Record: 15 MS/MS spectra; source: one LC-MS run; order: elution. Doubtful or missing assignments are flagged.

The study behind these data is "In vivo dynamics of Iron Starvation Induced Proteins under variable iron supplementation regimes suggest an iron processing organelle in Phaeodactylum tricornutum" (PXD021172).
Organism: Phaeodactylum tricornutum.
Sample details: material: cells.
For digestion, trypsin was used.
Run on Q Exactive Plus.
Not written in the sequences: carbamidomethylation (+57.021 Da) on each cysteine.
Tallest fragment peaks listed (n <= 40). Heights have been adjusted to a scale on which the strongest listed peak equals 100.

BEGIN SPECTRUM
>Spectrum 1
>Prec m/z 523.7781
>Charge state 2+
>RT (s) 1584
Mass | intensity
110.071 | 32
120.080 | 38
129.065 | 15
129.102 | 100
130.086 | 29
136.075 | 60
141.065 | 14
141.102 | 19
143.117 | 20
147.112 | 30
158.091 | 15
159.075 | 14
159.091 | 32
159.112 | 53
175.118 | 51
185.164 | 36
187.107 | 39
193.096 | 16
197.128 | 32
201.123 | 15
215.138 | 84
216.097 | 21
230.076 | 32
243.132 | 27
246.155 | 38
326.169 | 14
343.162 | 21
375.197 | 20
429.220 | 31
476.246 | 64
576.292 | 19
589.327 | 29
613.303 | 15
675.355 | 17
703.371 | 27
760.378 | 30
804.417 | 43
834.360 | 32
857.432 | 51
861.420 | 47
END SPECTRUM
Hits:
#1 ELTNITEAR (very high, 99%)
Mods: none
Calculated mass: 1045.5404 Da
Organism: Phaeodactylum tricornutum
Precursor neutral mass: 1045.542 Da
Fragment annotation:
175.12  y1+
246.16  y2+
375.20  y3+
476.25  y4+
589.33  y5+
703.37  y6+
804.42  y7+
243.13  b2+
158.09  y1-NH3+
326.17  b3-H2O+
215.14  a2+

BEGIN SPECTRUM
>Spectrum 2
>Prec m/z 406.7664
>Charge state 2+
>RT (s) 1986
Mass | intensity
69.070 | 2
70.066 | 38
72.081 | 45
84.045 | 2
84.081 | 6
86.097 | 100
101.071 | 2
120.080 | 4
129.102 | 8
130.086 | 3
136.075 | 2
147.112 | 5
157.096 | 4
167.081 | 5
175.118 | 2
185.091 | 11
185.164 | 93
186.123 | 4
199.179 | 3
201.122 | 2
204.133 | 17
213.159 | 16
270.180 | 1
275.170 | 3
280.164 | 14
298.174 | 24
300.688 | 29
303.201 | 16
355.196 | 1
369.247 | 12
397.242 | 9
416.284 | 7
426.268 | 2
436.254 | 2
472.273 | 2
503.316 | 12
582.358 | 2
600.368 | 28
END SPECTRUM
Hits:
#1 VIPSLVGK (very high, 99%)
Mods: none
Calculated mass: 811.5167 Da
Organism: Phaeodactylum tricornutum
Precursor neutral mass: 811.518 Da
Fragment annotation:
147.11  y1+
204.13  y2+
303.20  y3+
416.28  y4+
503.32  y5+
600.37  y6+
300.69  y6++
213.16  b2+
397.24  b4+
129.10  y1-H2O+
130.09  y1-NH3+
186.12  y2-H2O+
582.36  y6-H2O+
185.16  a2+
369.25  a4+
157.10  VG internal
167.08  PS-H2O internal
185.09  PS internal
201.12  SL internal
270.18  LVG internal
280.16  IPS-H2O internal
298.17  IPS internal
70.07  imm P
72.08  imm V
84.08  imm K-NH3
86.10  imm L/I

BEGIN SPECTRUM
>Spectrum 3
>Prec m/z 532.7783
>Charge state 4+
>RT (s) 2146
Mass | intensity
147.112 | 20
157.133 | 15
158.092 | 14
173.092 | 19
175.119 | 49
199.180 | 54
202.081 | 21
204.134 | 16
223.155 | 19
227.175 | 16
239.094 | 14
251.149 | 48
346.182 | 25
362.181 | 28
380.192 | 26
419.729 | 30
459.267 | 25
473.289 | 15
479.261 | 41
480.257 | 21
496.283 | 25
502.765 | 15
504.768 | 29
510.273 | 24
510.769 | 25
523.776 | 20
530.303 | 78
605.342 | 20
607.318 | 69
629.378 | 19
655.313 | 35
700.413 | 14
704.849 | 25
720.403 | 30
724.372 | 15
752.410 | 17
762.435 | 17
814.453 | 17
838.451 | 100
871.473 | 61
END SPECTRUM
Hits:
#1 HLEVQIVGDEHGNAVALNGR (very high, 99%)
Mods: none
Calculated mass: 2127.0821 Da
Organism: Phaeodactylum tricornutum
Precursor neutral mass: 2127.084 Da
Fragment annotation:
175.12  y1+
346.18  y3+
459.27  y4+
530.30  y5+
629.38  y6+
700.41  y7+
814.45  y8+
871.47  y9+
504.77  y10++
655.31  y13++
704.85  y14++
251.15  b2+
380.19  b3+
479.26  b4+
607.32  b5+
720.40  b6+
158.09  y1-NH3+
362.18  b3-H2O+
223.16  a2+

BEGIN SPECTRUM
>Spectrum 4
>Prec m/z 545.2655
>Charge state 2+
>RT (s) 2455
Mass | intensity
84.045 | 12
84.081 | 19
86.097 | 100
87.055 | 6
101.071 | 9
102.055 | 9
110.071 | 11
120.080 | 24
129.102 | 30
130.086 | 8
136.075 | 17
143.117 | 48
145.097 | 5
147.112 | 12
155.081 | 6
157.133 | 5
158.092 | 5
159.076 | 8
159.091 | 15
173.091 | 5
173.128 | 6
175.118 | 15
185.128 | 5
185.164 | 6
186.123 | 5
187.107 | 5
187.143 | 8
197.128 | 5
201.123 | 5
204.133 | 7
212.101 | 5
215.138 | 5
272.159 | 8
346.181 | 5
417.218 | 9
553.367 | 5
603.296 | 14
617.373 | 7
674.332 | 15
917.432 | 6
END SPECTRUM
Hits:
#1 ATGWAWAGGGR (very high, 99%)
Mods: none
Calculated mass: 1088.5152 Da
Organism: Phaeodactylum tricornutum
Precursor neutral mass: 1088.516 Da
Fragment annotation:
175.12  y1+
346.18  y4+
417.22  y5+
603.30  y6+
674.33  y7+
917.43  y9+
173.09  b2+
158.09  y1-NH3+
155.08  b2-H2O+
212.10  b3-H2O+
145.10  a2+
159.09  imm W

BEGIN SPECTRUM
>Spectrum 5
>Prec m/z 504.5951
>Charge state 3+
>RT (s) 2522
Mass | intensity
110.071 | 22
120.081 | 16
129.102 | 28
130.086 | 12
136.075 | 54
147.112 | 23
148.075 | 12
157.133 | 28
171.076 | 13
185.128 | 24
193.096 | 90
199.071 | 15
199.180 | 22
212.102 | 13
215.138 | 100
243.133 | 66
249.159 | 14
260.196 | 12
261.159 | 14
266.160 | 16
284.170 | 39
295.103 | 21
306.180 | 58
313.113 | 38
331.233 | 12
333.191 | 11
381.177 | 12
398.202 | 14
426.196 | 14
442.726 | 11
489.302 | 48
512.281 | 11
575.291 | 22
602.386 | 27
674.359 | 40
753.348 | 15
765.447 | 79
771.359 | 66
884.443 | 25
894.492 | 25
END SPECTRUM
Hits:
#1 ESNLALIGSDLDHK (high, 90%)
Mods: none
Calculated mass: 1510.7627 Da
Organism: Phaeodactylum tricornutum
Precursor neutral mass: 1510.763 Da
Fragment annotation:
147.11  y1+
284.17  y2+
512.28  y4+
771.36  y7+
884.44  y8+
442.73  y8++
129.10  y1-H2O+
130.09  y1-NH3+
266.16  y2-H2O+
753.35  y7-H2O+
199.07  b2-H2O+
313.11  b3-H2O+
426.20  b4-H2O+
110.07  imm H

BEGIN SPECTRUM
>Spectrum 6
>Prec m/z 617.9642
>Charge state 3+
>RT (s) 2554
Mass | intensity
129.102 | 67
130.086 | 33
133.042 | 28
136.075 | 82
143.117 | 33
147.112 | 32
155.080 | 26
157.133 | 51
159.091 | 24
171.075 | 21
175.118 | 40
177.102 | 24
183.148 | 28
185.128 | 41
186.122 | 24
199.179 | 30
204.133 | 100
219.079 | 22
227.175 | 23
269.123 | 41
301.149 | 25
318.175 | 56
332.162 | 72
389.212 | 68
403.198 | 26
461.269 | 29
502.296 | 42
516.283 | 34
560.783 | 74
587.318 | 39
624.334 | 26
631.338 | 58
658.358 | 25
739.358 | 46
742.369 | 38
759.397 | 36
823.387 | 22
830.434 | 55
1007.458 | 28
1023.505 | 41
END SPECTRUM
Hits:
#1 LAM(+15.99)LAAAGCM(+15.99)AQELANGK (very high, 99%)
Mods: oxidation on M3 and oxidation on M10
Calculated mass: 1850.8689 Da
Organism: Phaeodactylum tricornutum
Precursor neutral mass: 1850.871 Da
Fragment annotation:
147.11  y1+
204.13  y2+
318.18  y3+
389.21  y4+
502.30  y5+
631.34  y6+
759.40  y7+
830.43  y8+
185.13  b2+
332.16  b3+
516.28  b5+
587.32  b6+
658.36  b7+
129.10  y1-H2O+
130.09  y1-NH3+
186.12  y2-H2O+
301.15  y3-NH3+
742.37  y7-NH3+
157.13  a2+
219.08  AM(+15.99) internal
403.20  AM(+15.99)LA internal
133.04  imm C(cam)

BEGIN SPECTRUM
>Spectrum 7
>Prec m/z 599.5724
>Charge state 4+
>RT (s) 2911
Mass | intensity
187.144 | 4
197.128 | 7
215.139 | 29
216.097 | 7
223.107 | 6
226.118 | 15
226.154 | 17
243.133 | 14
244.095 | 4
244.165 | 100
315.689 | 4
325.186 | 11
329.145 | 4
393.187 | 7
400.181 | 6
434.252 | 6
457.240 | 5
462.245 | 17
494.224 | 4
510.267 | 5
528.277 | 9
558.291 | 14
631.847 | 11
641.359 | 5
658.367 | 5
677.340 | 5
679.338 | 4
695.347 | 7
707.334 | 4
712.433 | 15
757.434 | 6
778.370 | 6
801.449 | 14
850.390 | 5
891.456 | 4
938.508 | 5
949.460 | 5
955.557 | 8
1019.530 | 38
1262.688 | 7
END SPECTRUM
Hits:
#1 IESYKDGGVAIPQVHPVVFDPK (high, 90%)
Mods: none
Calculated mass: 2394.2583 Da
Organism: Phaeodactylum tricornutum
Precursor neutral mass: 2394.260 Da
Fragment annotation:
244.17  y2+
801.45  y7+
938.51  y8+
1262.69  y11+
631.85  y11++
243.13  b2+
850.39  b8+
949.46  b9+
226.15  y2-H2O+
558.29  b11-H2O++
215.14  a2+
197.13  PV internal
226.12  PQ internal
325.19  PQV internal
329.15  DGGV internal
462.25  PQVH internal
494.22  SYKD internal
658.37  PQVHPV internal

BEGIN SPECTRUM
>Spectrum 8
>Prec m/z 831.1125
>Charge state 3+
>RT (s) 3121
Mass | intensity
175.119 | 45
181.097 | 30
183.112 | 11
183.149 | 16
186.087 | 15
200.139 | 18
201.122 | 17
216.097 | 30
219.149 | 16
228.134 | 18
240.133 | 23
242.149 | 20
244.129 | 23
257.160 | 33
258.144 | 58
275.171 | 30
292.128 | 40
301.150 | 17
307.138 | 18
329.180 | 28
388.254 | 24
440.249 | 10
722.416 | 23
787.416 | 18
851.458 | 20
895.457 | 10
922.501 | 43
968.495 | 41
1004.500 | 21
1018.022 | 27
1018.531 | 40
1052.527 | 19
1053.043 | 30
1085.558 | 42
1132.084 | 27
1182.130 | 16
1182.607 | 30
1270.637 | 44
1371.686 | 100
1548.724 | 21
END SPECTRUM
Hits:
#1 KTNLVFTTTRPLDWTEAEIQK (high, 90%)
Mods: none
Calculated mass: 2490.3118 Da
Organism: Phaeodactylum tricornutum
Precursor neutral mass: 2490.316 Da
Fragment annotation:
275.17  y2+
388.25  y3+
1004.50  y8+
968.50  y16++
1018.02  y17++
1182.13  y20++
1052.53  b18++
257.16  y2-H2O+
258.14  y2-NH3+
440.25  b4-NH3+
329.18  TNL internal
1018.53  y17++ isotope
Probable second peptide in the scan: YQTGQYAEALSLYR [z=2] - y1+ 175.12, b2+ 292.13, y6+ 722.42, y7+ 851.46, y8+ 922.50, y9+ 1085.56, y11+ 1270.64, y12+ 1371.69

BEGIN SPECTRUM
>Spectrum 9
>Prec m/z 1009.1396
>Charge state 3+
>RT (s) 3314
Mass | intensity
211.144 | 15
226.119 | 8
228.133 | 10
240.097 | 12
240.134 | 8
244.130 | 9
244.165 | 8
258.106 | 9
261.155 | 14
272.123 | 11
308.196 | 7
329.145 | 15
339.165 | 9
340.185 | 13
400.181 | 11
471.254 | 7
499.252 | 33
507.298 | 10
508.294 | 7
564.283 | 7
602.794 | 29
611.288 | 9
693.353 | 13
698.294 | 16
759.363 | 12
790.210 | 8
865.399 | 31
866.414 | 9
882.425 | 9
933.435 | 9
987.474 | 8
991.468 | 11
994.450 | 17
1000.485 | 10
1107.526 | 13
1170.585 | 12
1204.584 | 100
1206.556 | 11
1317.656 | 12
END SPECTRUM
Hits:
#1 AAEQVLM(+15.99)ADNDNKEYLPIEGDADFVNK (high, 90%)
Mods: oxidation on M7
Calculated mass: 3024.4022 Da
Organism: Phaeodactylum tricornutum
Precursor neutral mass: 3024.397 Da
Fragment annotation:
261.16  y2+
507.30  y4+
693.35  y6+
865.40  y8+
994.45  y9+
1107.53  y10+
1204.58  y11+
602.79  y11++
1317.66  y12+
272.12  b3+
400.18  b4+
499.25  b5+
759.36  b7+
244.13  a3+
471.25  a5+
211.14  LP internal
228.13  QV internal
240.10  EQ-H2O internal
258.11  EQ internal
329.15  AEQ internal
340.19  PIE internal

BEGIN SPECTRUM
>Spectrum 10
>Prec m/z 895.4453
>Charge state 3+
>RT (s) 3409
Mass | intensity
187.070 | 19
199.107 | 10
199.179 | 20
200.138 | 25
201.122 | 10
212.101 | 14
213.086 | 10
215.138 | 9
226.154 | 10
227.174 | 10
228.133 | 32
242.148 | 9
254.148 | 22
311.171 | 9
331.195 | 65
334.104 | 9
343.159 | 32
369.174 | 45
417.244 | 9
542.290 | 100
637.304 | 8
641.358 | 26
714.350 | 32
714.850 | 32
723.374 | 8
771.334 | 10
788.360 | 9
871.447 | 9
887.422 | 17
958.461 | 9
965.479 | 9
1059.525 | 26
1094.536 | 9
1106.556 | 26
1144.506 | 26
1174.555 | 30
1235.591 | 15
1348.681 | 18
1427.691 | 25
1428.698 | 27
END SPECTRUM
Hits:
#1 GEM(+15.99)LNNIAVLGEPGVDSTTEVPNPSK (high, 90%)
Mods: oxidation on M3
Calculated mass: 2683.3011 Da
Organism: Phaeodactylum tricornutum
Precursor neutral mass: 2683.314 Da
Fragment annotation:
331.20  y3+
542.29  y5+
641.36  y6+
871.45  y8+
1059.53  y10+
1174.56  y11+
1427.69  y14+
714.35  y14++
187.07  b2+
334.10  b3+
788.36  b7+
958.46  b9+
771.33  b7-NH3+
200.14  LN-CO internal
212.10  PN internal
228.13  LN internal
254.15  PGV internal
311.17  VPN internal
369.17  PGVD internal
714.85  y14++ isotope
1428.70  y14+ isotope

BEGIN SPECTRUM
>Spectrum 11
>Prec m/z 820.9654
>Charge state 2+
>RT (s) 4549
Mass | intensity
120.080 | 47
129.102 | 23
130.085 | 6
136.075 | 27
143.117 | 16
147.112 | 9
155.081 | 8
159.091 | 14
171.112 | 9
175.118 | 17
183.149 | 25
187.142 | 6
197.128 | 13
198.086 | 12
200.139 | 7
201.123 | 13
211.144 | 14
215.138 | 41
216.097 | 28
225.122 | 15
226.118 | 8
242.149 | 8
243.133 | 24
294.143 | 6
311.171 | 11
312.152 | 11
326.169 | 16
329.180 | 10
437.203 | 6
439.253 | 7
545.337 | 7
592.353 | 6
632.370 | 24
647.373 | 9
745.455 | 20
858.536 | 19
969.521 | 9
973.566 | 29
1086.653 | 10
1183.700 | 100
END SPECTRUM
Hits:
#1 ELSQPIDLLSSGLLR (very high, 99%)
Mods: none
Calculated mass: 1639.9145 Da
Organism: Phaeodactylum tricornutum
Precursor neutral mass: 1639.916 Da
Fragment annotation:
175.12  y1+
545.34  y5+
632.37  y6+
745.46  y7+
858.54  y8+
973.57  y9+
1086.65  y10+
1183.70  y11+
592.35  y11++
243.13  b2+
647.37  y12-H2O++
225.12  b2-H2O+
312.15  b3-H2O+
215.14  a2+
143.12  GL-CO internal
171.11  GL internal
183.15  PI-CO internal
198.09  SQ-H2O internal
201.12  LS internal
211.14  PI internal
216.10  SQ internal
226.12  QP internal
311.17  LSQ-H2O internal
326.17  PID internal
329.18  LSQ internal
439.25  PIDL internal

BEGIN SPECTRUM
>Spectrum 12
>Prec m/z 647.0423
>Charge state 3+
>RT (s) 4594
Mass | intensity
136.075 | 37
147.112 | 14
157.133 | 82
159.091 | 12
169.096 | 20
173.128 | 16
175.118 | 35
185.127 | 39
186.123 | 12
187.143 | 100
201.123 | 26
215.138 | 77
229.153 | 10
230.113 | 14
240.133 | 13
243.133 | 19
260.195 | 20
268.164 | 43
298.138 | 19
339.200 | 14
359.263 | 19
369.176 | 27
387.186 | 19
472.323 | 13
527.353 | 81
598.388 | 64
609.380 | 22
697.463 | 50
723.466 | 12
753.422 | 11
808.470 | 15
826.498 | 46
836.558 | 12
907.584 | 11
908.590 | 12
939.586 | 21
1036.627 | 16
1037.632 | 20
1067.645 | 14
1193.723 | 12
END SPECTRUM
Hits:
#1 AIDSIATSLGALEVAPAVLK (very high, 99%)
Mods: none
Calculated mass: 1938.1037 Da
Organism: Phaeodactylum tricornutum
Precursor neutral mass: 1938.105 Da
Fragment annotation:
147.11  y1+
260.20  y2+
359.26  y3+
527.35  y5+
598.39  y6+
697.46  y7+
826.50  y8+
939.59  y9+
1067.65  y11+
185.13  b2+
387.19  b4+
369.18  b4-H2O+
157.13  a2+
169.10  AP internal
173.13  SI-CO internal
201.12  SI internal
215.14  LE-CO internal
240.13  APA internal
243.13  LE internal
268.16  VAP internal
339.20  VAPA internal

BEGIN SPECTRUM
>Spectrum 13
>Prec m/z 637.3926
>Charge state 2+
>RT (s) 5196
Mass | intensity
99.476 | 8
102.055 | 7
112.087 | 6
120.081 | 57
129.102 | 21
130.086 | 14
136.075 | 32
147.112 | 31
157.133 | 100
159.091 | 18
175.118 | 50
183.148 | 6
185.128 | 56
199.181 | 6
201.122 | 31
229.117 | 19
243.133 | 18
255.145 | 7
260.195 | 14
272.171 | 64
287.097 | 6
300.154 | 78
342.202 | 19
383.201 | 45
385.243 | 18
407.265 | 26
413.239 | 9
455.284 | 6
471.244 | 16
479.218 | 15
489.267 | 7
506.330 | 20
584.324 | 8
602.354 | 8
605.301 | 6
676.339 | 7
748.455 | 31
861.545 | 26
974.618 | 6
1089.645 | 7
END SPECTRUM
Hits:
#1 ALDIIEIVFLK (very high, 99%)
Mods: none
Calculated mass: 1272.7693 Da
Organism: Phaeodactylum tricornutum
Precursor neutral mass: 1272.771 Da
Fragment annotation:
147.11  y1+
260.20  y2+
407.27  y3+
506.33  y4+
748.46  y6+
861.55  y7+
974.62  y8+
1089.65  y9+
185.13  b2+
300.15  b3+
413.24  b4+
129.10  y1-H2O+
130.09  y1-NH3+
157.13  a2+
385.24  a4+
201.12  LD-CO internal
229.12  LD internal
243.13  IE internal
342.20  LDI internal
455.28  LDII internal
471.24  DIIE internal
489.27  EIVF internal
102.06  imm E
120.08  imm F

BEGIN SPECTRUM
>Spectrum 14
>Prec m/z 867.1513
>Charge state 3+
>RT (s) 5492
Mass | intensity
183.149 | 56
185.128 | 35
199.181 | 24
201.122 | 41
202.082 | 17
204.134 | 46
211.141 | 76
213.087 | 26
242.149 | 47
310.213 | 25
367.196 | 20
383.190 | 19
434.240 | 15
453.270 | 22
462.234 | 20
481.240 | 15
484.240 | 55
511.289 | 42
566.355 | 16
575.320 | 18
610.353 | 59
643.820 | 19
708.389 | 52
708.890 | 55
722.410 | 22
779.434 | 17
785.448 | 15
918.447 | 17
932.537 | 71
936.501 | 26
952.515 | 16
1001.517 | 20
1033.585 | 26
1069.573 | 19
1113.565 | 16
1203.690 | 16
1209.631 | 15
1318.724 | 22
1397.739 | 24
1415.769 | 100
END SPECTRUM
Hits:
#1 LAGYGLPLVSNVPDGLTPLLEIYGK (very high, 99%)
Mods: none
Calculated mass: 2598.4309 Da
Organism: Phaeodactylum tricornutum
Precursor neutral mass: 2598.432 Da
Fragment annotation:
204.13  y2+
367.20  y3+
722.41  y6+
932.54  y8+
1033.59  y9+
1203.69  y11+
1318.72  y12+
1415.77  y13+
708.39  y13++
185.13  b2+
242.15  b3+
462.23  b5+
575.32  b6+
785.45  b8+
434.24  a5+
183.15  LP-CO internal
202.08  SN internal
211.14  LP internal
213.09  PD internal
310.21  PLV internal
383.19  PDGL internal
453.27  PLLE internal
484.24  PDGLT internal
511.29  PLVSN internal
566.36  PLLEI internal
610.35  PLVSNV internal
708.89  y13++ isotope

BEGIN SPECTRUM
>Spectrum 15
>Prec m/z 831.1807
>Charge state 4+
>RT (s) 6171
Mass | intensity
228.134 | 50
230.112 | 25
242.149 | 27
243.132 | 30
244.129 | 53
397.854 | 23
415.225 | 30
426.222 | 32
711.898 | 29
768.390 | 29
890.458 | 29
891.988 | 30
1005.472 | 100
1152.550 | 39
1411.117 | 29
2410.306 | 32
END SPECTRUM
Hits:
#1 VQAGQVGQTVVQNLQTILEYFDSSDVQNLK (low, 60%)
Precursor neutral mass: 3320.694 Da
Fragment annotation:
890.46  y8+
1005.47  y9+
1152.55  y10+
228.13  b2+
768.39  b8+
230.11  QT internal
242.15  LQ internal
243.13  LE internal